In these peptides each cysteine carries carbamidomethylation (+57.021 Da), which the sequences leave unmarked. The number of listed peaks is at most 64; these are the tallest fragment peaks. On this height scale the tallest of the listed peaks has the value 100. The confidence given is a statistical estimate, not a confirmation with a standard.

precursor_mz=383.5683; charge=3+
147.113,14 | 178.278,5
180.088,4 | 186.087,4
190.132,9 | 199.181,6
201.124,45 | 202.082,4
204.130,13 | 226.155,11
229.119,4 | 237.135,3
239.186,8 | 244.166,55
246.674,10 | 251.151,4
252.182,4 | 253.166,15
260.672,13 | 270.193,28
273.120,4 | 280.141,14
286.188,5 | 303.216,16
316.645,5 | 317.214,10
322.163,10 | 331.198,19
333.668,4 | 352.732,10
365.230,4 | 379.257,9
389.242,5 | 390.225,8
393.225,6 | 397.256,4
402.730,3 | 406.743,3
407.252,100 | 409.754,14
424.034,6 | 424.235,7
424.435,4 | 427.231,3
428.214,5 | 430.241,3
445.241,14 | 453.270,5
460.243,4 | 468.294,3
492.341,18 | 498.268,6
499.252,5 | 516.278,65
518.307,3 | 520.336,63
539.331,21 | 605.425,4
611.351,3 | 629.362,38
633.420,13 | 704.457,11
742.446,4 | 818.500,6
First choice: LRHLLANSPK (99%)
Mods: none
Elemental formula: C51H89N17O13
Theoretical neutral mass: 1147.6826 Da
Explained intensity: 74%
Cleavages seen: 9 of 9
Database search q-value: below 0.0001
Measured neutral mass: 1147.683 Da
Residues the ladder does not order: none
Fragment assignments:
147.113,14 "y1" | 178.278,5 "?"
180.088,4 "?" | 186.087,4 "internal AN"
190.132,9 "?" | 199.181,6 "?"
201.124,45 "?" | 202.082,4 "internal NS"
204.130,13 "b3++" | 226.155,11 "y2-H2O"
229.119,4 "?" | 237.135,3 "?"
239.186,8 "?" | 244.166,55 "y2"
246.674,10 "?" | 251.151,4 "internal HL"
252.182,4 "b2-H2O" | 253.166,15 "b2-NH3"
260.672,13 "b4++" | 270.193,28 "b2"
273.120,4 "internal ANS" | 280.141,14 "?"
286.188,5 "?" | 303.216,16 "?"
316.645,5 "?" | 317.214,10 "b5++"
322.163,10 "?" | 331.198,19 "y3"
333.668,4 "?" | 352.732,10 "b6++"
365.230,4 "?" | 379.257,9 "a3"
389.242,5 "b3-H2O" | 390.225,8 "b3-NH3"
393.225,6 "?" | 397.256,4 "?"
402.730,3 "?" | 406.743,3 "?"
407.252,100 "b3" | 409.754,14 "b7++"
424.034,6 "?" | 424.235,7 "?"
424.435,4 "?" | 427.231,3 "y4-H2O"
428.214,5 "y4-NH3" | 430.241,3 "?"
445.241,14 "y4" | 453.270,5 "b8++"
460.243,4 "?" | 468.294,3 "?"
492.341,18 "a4" | 498.268,6 "y5-H2O"
499.252,5 "y5-NH3" | 516.278,65 "y5"
518.307,3 "y9++" | 520.336,63 "b4"
539.331,21 "?" | 605.425,4 "a5"
611.351,3 "y6-H2O" | 629.362,38 "y6"
633.420,13 "b5" | 704.457,11 "b6"
742.446,4 "y7" | 818.500,6 "b7"

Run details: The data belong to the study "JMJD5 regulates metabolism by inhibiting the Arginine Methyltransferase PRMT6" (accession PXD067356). Species in the dataset: Homo sapiens and Mus musculus. The sample: genotype: JMJD5 catalytically dead mutant. Protein digestion was performed with trypsin. Which instrument and fragmentation? Orbitrap Fusion Lumos and HCD.